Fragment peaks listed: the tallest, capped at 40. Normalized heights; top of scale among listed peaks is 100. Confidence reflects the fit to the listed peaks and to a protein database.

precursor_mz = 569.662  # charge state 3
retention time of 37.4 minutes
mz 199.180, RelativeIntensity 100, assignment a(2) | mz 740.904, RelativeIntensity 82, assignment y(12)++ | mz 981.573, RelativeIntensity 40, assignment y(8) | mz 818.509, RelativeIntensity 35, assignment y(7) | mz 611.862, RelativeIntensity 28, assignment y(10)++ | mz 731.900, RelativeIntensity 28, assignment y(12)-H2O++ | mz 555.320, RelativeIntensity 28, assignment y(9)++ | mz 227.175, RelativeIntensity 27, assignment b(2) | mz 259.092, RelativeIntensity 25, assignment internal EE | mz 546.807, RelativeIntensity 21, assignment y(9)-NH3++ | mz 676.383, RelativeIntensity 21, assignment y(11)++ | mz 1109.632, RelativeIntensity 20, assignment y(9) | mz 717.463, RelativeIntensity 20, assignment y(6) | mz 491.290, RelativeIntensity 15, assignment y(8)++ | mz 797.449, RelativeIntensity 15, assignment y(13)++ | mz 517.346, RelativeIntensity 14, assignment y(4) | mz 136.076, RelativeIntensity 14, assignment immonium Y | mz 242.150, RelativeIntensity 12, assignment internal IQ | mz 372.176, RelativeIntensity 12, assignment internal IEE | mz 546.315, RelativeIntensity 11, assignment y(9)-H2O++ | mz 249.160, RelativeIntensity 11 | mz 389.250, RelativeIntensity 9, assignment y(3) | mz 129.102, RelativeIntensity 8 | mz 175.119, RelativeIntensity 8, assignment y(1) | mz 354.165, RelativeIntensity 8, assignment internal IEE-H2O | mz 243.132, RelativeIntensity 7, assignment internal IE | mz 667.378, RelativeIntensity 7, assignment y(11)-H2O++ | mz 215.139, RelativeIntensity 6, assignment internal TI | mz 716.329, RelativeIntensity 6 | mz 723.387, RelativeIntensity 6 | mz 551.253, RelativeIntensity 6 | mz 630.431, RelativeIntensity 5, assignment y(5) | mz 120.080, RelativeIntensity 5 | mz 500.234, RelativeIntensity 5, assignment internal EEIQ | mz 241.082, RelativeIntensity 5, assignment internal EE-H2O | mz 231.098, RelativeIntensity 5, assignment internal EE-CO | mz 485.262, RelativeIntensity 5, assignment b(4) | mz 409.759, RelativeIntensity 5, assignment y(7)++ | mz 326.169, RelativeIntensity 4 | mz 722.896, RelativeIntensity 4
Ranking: {"LIEEIQYTSIKTIR": "confident, 99%"}
Formula: C77H131N19O24
Calculated mass: 1705.9614 Da
Cleavages seen: 12 of 13
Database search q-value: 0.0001
Observed mass: 1705.964 Da
Order not fixed by the main ion series: T12-I13

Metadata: Sample details: run type: standard; material: synthetic tryptic peptide pool. Acquisition: HCD on Orbitrap Fusion ETD. The sample consists of synthetic peptides.